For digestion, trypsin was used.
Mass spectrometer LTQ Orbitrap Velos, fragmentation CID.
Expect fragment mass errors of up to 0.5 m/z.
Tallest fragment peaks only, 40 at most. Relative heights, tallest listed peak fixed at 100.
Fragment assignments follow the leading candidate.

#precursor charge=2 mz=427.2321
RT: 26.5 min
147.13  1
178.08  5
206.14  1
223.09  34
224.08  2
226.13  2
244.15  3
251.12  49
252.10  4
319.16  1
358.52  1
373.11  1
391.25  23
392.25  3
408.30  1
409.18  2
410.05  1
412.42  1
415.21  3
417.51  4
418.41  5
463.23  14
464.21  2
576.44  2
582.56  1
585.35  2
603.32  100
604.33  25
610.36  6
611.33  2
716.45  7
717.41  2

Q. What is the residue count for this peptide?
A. 7 amino acid residues.

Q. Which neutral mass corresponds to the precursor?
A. In daltons, 852.450, from (m/z − 1.00728) × 2.

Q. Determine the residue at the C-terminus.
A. K, that is, lysine.

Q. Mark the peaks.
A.
147.13 y1 +K
244.15 y2 +P
391.25 y3 +F
603.32 y5 +PD
716.45 y6 +I
251.12 b2 +HI
463.23 b4 +PD
610.36 b5 +F
223.09 a2
418.41 p-H2O++
392.25 y3 iso1
464.21 b4 iso1
604.33 y5 iso1
611.33 b5 iso1
717.41 y6 iso1

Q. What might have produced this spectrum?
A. HIPDFPK (prob. 99%)